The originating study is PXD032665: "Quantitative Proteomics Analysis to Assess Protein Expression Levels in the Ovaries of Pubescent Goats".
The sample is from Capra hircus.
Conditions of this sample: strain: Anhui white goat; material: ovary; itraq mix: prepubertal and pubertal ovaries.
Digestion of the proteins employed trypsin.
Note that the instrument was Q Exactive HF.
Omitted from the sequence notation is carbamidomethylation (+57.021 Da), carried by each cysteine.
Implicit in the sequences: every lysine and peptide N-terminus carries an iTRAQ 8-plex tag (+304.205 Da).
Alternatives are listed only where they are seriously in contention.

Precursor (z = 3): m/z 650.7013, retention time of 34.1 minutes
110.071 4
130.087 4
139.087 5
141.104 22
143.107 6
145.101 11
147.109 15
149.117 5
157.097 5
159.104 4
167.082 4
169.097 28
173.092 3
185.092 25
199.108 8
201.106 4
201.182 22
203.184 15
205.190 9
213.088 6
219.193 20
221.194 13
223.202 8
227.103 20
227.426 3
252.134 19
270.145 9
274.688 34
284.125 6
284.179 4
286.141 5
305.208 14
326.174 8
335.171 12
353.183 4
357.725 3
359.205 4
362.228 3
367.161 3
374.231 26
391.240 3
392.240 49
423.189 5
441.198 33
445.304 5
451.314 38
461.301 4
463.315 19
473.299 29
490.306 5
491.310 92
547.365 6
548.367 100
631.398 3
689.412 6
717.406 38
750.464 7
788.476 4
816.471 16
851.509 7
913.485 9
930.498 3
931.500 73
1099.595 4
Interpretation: SVPEVDPATTTPK
Match confidence: confident
Mods: only the fixed ones | Chemical formula: C72[13C]14H144N20[15N]2O28 | Precursor error: -5.6 ppm | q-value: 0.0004 | Neutral mass: 1949.082 Da | Stretches of unproven order: P3-E4, P7-A8
Explained peaks:
  169.10 int PA
  173.09 int AT
  185.09 int DP-CO
  199.11 int TP
  213.09 int DP
  227.10 int PE
  252.13 int PAT-H2O
  270.15 int PAT
  274.69 y2++
  284.13 int DPA
  305.21 intact tag
  392.24 b1
  441.20 int PEVD
  451.31 y1
  463.32 a2
  473.30 b2-H2O
  491.31 b2
  548.37 y2
  631.40 y3-H2O
  689.41 a4
  717.41 b4
  750.46 y4
  788.48 a5
  816.47 b5
  851.51 y5
  913.49 b6-H2O
  931.50 b6
  1099.60 b8